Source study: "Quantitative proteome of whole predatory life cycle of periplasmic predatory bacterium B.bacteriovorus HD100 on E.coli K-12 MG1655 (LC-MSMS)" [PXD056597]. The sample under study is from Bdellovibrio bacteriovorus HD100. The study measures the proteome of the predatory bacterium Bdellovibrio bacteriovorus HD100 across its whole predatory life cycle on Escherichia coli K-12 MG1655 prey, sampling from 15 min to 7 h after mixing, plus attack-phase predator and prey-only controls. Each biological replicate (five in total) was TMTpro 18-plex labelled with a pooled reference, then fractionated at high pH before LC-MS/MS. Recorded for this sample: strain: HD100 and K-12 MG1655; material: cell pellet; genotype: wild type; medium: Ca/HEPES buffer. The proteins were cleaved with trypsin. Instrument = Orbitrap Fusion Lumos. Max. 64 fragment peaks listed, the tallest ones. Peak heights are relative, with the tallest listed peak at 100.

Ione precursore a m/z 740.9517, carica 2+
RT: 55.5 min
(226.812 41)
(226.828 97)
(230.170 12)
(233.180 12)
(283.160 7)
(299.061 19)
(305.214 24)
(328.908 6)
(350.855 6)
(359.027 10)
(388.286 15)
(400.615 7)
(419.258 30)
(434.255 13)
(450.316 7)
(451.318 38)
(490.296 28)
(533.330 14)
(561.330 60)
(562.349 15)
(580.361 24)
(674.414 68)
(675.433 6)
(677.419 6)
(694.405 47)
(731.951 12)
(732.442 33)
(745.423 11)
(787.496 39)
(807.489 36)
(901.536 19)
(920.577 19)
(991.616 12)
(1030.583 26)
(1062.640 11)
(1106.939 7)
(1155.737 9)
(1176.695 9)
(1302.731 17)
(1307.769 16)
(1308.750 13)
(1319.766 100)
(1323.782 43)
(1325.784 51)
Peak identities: 451.318 = y1, 580.361 = y2, 694.405 = y3, 807.489 = y4, 920.577 = y5, 991.616 = y6, 1062.640 = y7, 419.258 = b1, 490.296 = b2, 561.330 = b3, 674.414 = b4, 787.496 = b5, 901.536 = b6, 1030.583 = b7, 562.349 = y2-H2O, 533.330 = a3, 731.951 = precursor-H2O²⁺, 732.442 = precursor-NH3²⁺, 305.214 = cleaved tag
Suggested sequence: [TMTpro]-NAALLNEK[TMTpro] 99%
Chemical formula: C53[13C]14H115N13[15N]4O19 | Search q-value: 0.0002 | Protein: Uncharacterized protein (Bd1937, Q6MLR9) | Order not shown by the fragments: none